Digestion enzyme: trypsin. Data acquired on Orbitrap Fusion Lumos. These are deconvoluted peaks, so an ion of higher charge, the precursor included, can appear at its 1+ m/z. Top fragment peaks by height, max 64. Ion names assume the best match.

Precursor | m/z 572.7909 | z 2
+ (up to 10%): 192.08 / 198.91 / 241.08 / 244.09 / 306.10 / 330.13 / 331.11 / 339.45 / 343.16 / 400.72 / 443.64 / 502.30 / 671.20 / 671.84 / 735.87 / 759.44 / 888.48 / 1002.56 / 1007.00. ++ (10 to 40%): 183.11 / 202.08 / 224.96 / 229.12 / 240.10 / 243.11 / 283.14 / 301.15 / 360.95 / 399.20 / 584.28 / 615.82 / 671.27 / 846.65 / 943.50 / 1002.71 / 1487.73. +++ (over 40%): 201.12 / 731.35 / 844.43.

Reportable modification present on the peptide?
None to report.

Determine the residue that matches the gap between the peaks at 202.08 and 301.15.
A residue mass of 99.07, that of valine (V), matches the observed gap of 99.07.

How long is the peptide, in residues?
Number of residues: 10.

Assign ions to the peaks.
399.20 = y3+; 584.28 = y5+; 731.35 = y6+; 844.43 = y7+; 943.50 = y8+; 202.08 = b2+; 301.15 = b3+; 283.14 = b3-H2O+

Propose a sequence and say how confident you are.
NSVLFGQHDK
Reliability: almost certain